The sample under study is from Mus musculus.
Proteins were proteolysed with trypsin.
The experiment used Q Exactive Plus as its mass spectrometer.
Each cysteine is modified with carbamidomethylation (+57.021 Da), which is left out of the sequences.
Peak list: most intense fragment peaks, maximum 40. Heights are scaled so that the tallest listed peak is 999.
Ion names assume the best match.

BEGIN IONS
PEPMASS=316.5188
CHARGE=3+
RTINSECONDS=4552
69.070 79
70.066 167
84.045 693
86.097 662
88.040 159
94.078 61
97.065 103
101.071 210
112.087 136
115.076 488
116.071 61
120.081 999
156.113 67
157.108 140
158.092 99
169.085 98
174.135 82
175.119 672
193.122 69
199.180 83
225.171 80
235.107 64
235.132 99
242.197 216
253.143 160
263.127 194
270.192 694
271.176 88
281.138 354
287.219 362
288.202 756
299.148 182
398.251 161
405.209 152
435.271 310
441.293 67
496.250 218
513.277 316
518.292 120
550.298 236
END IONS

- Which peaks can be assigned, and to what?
  120.081 [imm F]; 288.202 [y2]; 270.192 [b2]; 84.045 [imm Q-NH3]; 175.119 [y1]; 86.097 [imm L/I]; 513.277 [b4]; 435.271 [y3]; 550.298 [y4]; 496.250 [b4-NH3]; 242.197 [a2]; 101.071 [imm Q]; 398.251 [b3]; 88.040 [imm D]; 157.108 [y1-H2O]; 112.087 [imm R-NH3]; 158.092 [y1-NH3]; 271.176 [y2-NH3]

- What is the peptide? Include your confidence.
  RLQDFLR
Match probability: 0.98

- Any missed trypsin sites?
  1, located after R1.

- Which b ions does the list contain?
  b2, b3 and b4.